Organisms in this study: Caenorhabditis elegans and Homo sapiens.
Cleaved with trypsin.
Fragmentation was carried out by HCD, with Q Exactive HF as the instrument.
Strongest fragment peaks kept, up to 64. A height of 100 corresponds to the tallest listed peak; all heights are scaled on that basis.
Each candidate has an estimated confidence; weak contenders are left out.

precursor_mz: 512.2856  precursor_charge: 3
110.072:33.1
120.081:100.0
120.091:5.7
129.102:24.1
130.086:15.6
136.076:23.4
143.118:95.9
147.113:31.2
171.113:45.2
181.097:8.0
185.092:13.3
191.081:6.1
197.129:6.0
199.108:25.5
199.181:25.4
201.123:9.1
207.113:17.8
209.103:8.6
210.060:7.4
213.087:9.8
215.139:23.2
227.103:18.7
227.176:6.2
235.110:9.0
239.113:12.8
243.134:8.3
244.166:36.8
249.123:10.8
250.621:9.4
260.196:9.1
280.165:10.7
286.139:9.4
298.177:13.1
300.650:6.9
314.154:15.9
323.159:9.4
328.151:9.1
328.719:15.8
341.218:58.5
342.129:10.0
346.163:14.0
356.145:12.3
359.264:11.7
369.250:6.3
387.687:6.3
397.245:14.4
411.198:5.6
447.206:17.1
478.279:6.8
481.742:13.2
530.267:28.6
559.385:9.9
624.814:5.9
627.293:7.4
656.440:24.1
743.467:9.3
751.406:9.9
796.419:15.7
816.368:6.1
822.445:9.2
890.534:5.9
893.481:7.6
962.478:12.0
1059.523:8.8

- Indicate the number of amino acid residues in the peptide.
  14 residues long.

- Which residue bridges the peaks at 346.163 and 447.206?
  Observed 101.043, residue mass 101.048, matched to threonine (T).

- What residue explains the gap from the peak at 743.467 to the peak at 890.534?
  With a residue mass of 147.068, phenylalanine (F) matches the gap of 147.067.

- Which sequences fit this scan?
    AHHTPTFSPTVVLK: confident

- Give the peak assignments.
  110.072 → Imm-H
120.081 → Imm-F
129.102 → y1-H2O
130.086 → y1-NH3
147.113 → y1
209.103 → b2
260.196 → y2
280.165 → internal-PTV-H2O
298.177 → internal-PTV
314.154 → b6-H2O^2+
323.159 → b6^2+
328.151 → b3-H2O
328.719 → y6^2+
346.163 → b3
359.264 → y3
387.687 → b7-H2O^2+
397.245 → internal-PTVV
447.206 → b4
559.385 → y5
627.293 → b6-H2O
656.440 → y6
743.467 → y7
890.534 → y8
Likely co-fragmented peptide: GLDPEEAASSVHPPK (3+), giving b2 171.113, y2 244.166, b3 286.139, y3 341.218, y4 478.279, y7 751.406, y8 822.445, y9 893.481